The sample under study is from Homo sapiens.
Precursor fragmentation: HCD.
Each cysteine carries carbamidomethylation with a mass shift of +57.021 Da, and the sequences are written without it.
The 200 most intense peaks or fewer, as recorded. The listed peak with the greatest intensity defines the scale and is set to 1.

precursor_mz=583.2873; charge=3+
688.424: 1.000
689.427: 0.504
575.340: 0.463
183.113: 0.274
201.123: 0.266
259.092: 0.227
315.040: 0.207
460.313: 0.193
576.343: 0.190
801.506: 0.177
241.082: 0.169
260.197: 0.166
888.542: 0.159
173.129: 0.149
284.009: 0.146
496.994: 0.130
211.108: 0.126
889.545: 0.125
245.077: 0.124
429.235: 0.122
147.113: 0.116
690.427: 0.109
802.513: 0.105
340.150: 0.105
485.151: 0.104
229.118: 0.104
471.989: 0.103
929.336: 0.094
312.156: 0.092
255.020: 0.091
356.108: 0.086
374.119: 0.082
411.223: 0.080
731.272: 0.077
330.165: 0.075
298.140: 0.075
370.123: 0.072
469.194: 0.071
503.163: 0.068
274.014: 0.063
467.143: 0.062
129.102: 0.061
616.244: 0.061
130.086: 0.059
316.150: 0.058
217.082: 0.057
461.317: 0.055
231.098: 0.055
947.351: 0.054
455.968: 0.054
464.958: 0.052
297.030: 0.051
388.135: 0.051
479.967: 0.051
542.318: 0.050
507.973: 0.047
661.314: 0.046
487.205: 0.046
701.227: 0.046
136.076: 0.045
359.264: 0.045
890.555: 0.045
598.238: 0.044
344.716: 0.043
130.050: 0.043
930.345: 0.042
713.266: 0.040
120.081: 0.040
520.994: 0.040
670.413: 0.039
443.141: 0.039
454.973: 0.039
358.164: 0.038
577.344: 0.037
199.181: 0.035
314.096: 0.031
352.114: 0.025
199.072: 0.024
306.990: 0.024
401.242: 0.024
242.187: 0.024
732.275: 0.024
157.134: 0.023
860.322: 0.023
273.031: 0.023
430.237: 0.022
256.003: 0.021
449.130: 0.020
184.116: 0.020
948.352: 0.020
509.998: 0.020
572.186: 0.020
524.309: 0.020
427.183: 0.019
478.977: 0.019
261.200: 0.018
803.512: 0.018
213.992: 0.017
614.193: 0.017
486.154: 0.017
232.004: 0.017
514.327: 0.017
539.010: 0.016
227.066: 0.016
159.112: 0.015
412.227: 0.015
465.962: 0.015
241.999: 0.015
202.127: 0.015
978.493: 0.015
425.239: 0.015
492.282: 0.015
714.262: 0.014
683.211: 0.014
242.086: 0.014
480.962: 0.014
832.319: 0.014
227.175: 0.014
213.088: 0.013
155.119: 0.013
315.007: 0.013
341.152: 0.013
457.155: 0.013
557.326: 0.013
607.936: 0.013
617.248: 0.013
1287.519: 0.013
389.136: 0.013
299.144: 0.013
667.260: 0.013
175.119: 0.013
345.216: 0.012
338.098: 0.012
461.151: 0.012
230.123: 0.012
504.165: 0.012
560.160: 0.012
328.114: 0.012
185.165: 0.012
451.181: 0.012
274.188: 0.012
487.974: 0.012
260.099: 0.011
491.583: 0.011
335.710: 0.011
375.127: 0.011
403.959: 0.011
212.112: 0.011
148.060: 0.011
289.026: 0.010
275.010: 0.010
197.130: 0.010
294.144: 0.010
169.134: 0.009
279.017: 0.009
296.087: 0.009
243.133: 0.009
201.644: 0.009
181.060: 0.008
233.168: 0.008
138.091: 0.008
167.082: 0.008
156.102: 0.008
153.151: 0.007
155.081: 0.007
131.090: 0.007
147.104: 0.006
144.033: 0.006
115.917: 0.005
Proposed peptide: EVEEEDESILDTVIK
Confidence in the match: 99%
Calculated monoisotopic mass: 1746.8411 Da
Cleavages seen: 13 of 14
Protein: Complexin-1 (CPLX1, O14810)
Residues: 108-122
Measured neutral mass: 1746.840 Da
Ions assigned: 129.102 [y1-H2O] | 130.086 [y1-NH3] | 131.090 [y1-NH3 M+1] | 147.113 [y1] | 199.072 [int ES-H2O] | 199.181 [int IL-CO] | 201.123 [a2] | 202.127 [a2 M+1] | 211.108 [b2-H2O] | 212.112 [b2-H2O M+1] | 217.082 [int ES] | 227.066 [int ED-H2O] | 227.175 [int IL] | 229.118 [b2] | 230.123 [b2 M+1] | 231.098 [int EE-CO] | 241.082 [int EE-H2O] | 242.086 [int EE-H2O M+1] | 242.187 [y2-H2O] | 245.077 [int ED] | 259.092 [int EE] | 260.099 [int EE M+1] | 260.197 [y2] | 261.200 [y2 M+1] | 298.140 [int DTV-H2O] | 299.144 [int DTV-H2O M+1] | 316.150 [int DTV] | 330.165 [a3] | 335.710 [y6-H2O²⁺] | 340.150 [b3-H2O] | 341.152 [b3-H2O M+1] | 344.716 [y6²⁺] | 345.216 [y6²⁺ M+1] | 356.108 [int EED-H2O] | 358.164 [b3] | 359.264 [y3] | 370.123 [int EEE-H2O] | 374.119 [int EED] | 388.135 [int EEE] | 389.136 [int EEE M+1] | 429.235 [int SILD] | 430.237 [int SILD M+1] | 460.313 [y4] | 461.151 [int EDES] | 461.317 [y4 M+1] | 469.194 [b4-H2O] | 487.205 [b4] | 503.163 [int EEED] | 504.165 [int EEED M+1] | 557.326 [y5-H2O] | 575.340 [y5] | 576.343 [y5 M+1] | 577.344 [y5 M+2] | 598.238 [b5-H2O] | 616.244 [b5] | 617.248 [b5 M+1] | 670.413 [y6-H2O] | 688.424 [y6] | 689.427 [y6 M+1] | 690.427 [y6 M+2] | 713.266 [b6-H2O] | 731.272 [b6] | 732.275 [b6 M+1] | 801.506 [y7] | 802.513 [y7 M+1] | 803.512 [y7 M+2] | 832.319 [a7] | 860.322 [b7] | 888.542 [y8] | 889.545 [y8 M+1] | 890.555 [y8 M+2] | 929.336 [b8-H2O] | 930.345 [b8-H2O M+1] | 947.351 [b8] | 948.352 [b8 M+1]